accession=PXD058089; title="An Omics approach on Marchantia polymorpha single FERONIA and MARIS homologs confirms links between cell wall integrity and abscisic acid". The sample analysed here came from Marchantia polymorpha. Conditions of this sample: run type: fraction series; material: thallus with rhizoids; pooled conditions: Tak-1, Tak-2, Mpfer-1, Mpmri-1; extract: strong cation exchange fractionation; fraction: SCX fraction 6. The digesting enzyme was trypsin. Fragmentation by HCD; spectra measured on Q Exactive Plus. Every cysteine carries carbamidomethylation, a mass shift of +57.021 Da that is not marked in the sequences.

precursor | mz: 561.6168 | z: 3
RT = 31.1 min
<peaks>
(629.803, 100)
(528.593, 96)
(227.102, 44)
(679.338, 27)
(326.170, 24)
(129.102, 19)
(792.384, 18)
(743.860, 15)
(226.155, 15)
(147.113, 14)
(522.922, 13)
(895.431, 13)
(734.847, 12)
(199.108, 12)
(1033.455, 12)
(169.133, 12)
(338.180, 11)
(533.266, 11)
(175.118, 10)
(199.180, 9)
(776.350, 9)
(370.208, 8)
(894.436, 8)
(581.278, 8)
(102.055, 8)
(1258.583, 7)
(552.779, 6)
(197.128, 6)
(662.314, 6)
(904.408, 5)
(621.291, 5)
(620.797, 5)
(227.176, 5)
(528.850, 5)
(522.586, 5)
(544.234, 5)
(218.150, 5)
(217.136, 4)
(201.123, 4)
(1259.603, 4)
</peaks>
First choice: VPEVPKEQNEEQTR
Conf.: very high
Modified residues: none
Calculated mass: 1681.8271 Da
Mass error: +0.9 ppm
Intensity explained: 76%
Bonds covered: 11 of 13
Protein match: RING-type domain-containing protein (Mp_6g16430, A0AAF6BSQ3)
Position in protein: 392-405
Protein's organism: Marchantia polymorpha
Residues whose order the peaks leave open: E11-T13
Peak assignments: y1 (175.118); y4 (533.266); y5 (662.314); y6 (776.350); y7 (904.408); y8 (1033.455); y9(2+) (581.278); y10(2+) (629.803); y11(2+) (679.338); y12(2+) (743.860); y13(2+) (792.384); y13(3+) (528.593); b2 (197.128); b3 (326.170); y10-18(2+) (620.797); y10-17(2+) (621.291); y12-18(2+) (734.847); a2 (169.133); int PE-28 (199.108); int PK (226.155); int PE (227.102); imm(E) (102.055)